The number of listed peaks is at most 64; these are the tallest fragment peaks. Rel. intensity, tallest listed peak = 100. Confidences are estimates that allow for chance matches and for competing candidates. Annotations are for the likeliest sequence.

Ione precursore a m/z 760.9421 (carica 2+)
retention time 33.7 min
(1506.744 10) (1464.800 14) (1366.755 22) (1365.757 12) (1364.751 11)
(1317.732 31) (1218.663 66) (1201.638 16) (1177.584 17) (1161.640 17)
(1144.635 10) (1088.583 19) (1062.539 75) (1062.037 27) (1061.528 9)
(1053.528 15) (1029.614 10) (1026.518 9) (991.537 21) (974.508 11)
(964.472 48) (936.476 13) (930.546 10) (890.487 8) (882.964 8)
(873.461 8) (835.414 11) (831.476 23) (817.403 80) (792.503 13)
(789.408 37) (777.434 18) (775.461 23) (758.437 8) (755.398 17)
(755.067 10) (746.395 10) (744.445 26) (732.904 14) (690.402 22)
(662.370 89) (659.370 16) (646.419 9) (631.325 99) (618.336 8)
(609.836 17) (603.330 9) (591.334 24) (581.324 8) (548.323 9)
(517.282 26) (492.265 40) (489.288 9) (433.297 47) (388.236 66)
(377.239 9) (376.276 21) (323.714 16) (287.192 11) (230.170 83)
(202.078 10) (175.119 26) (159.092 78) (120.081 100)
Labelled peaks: 376.276 = y1, 433.297 = y2, 548.323 = y3, 744.445 = y5, 831.476 = y6, 930.546 = y7, 1029.614 = y8, 1144.635 = y9, 377.239 = b1, 492.265 = b2, 591.334 = b3, 690.402 = b4, 777.434 = b5, 1088.583 = b8, 120.081 = imm. F, 230.170 = tag ion
Sequence: [+229.1629]-FDVVSPVDGK[+229.1629], very strong
Modified residues: a TMT 6/10/11-plex tag on the N-terminus and a TMT 6/10/11-plex tag on K10
Formula: C64[13C]8H115N13[15N]2O20
Mass error: +2.9 ppm
Share of listed intensity explained: 28%
Backbone bonds with an ion: 8 of 9
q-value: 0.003
Precursor neutral mass: 1519.870 Da
Residues whose order the peaks leave open: P6-V7

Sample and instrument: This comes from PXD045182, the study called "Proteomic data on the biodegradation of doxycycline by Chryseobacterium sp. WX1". Sample species: Chryseobacterium sp. P567. Recorded for this sample: strain: WX1; material: cells; time: 24 h; medium: doxycycline degradation medium. The proteins underwent trypsin digestion. Run on Orbitrap Exploris 480, fragmented with HCD.